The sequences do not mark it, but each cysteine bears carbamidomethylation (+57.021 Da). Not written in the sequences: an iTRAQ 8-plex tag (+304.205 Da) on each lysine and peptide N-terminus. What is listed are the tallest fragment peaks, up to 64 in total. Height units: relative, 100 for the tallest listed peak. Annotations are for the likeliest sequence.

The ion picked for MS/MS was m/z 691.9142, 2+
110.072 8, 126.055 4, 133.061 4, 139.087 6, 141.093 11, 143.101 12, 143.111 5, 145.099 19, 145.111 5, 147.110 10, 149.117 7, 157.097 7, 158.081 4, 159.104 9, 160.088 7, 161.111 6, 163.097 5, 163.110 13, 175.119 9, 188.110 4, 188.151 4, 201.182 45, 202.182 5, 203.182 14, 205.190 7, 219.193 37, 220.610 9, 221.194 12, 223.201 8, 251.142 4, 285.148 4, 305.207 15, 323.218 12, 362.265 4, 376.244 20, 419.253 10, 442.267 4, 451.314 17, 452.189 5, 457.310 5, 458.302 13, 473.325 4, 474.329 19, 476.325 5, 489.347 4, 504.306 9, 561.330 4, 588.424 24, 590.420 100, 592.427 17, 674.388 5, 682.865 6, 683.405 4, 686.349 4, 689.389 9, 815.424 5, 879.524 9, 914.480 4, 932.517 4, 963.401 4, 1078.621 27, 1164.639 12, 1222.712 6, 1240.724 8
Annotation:
451.31: y1
879.52: y6
376.24: b1
504.31: b2
561.33: b3
689.39: b4
932.52: b7
815.42: b6-H2O
683.41: precursor-NH3²⁺
Sequence: AQGQGSVK
Estimated confidence: 45%
Not ruled out: none of these, 55%
Measured neutral mass: 1381.814 Da

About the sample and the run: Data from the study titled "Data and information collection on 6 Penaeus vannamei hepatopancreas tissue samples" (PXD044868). Organism(s): Penaeus vannamei. Experimental condition: material: hepatopancreas; treatment: white spot syndrome virus infection; time: 12 h post infection. The peptides come from proteins digested with trypsin. Recorded on Q Exactive HF.